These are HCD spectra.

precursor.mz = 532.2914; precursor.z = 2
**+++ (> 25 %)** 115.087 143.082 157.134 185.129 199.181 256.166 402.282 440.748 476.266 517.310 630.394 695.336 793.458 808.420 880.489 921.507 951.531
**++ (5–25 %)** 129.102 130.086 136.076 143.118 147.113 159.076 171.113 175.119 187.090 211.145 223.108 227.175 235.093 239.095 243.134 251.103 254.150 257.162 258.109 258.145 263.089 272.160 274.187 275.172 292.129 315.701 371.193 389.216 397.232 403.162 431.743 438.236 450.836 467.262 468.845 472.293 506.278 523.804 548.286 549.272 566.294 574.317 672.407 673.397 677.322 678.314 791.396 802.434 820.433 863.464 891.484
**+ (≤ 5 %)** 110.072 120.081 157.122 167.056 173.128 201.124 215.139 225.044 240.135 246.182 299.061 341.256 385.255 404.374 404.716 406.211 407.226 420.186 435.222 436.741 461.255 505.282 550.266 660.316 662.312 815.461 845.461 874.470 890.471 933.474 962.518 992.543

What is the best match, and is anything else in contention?
AALLEQYQK, very high, 99%

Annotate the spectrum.
115.087 (a2) | 129.102 (y1-H2O) | 130.086 (y1-NH3) | 136.076 (imm(Y)) | 143.082 (b2) | 147.113 (y1) | 256.166 (b3) | 257.162 (y2-H2O) | 258.145 (y2-NH3) | 275.172 (y2) | 371.193 (LEQ internal) | 404.716 (y6++) | 420.186 (QYQ internal) | 438.236 (y3) | 461.255 (y7++) | 548.286 (y4-H2O) | 549.272 (y4-NH3) | 566.294 (y4) | 677.322 (y5-H2O) | 678.314 (y5-NH3) | 695.336 (y5) | 791.396 (y6-NH3) | 808.420 (y6) | 921.507 (y7) | 992.543 (y8)

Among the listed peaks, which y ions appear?
y1, y2, y3, y4, y5, y6, y7 and y8.

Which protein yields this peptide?
Alpha-soluble NSF attachment protein (NAPA, P54920), residues 172 to 180.

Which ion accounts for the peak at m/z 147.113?
m/z 147.113 = y1; the last residue (K), charge 1+.